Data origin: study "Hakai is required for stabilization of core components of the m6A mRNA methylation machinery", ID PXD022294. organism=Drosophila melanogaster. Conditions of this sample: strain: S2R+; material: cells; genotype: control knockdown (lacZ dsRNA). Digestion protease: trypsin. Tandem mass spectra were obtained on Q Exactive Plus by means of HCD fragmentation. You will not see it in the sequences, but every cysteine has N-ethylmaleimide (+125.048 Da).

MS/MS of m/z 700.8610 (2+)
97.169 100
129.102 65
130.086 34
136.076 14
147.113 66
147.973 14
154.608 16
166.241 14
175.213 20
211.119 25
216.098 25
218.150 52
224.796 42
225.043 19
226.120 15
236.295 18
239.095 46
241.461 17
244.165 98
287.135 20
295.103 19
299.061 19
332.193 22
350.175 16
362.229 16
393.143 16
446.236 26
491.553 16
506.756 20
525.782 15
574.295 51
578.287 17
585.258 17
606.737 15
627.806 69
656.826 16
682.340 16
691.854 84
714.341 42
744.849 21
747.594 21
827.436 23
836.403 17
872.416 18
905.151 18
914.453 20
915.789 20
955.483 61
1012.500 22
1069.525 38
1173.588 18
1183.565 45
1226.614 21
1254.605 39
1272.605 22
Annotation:
- y1, 147.11
- y2, 218.15
- y3, 332.19
- y5, 446.24
- y7, 574.30
- b6, 714.34
- b9, 955.48
- b10, 1012.50
- b10++, 506.76
- b11, 1069.53
- b12, 1183.57
- b13, 1254.61
- b13++, 627.81
- y1-H2O, 129.10
- y1-NH3, 130.09
- y12-H2O++, 578.29
- y13-NH3++, 656.83
- b2-NH3, 211.12
- a13, 1226.61
- precursor-H2O++, 691.85
Matches: {"ARVEEELGAGGNAK": "high"}
Mods: none | Molecular formula: C57H97N19O22 | Mass error: +1.3 ppm | Backbone bonds with an ion: 7 of 13 | Taxon: Drosophila melanogaster | Observed mass: 1399.707 Da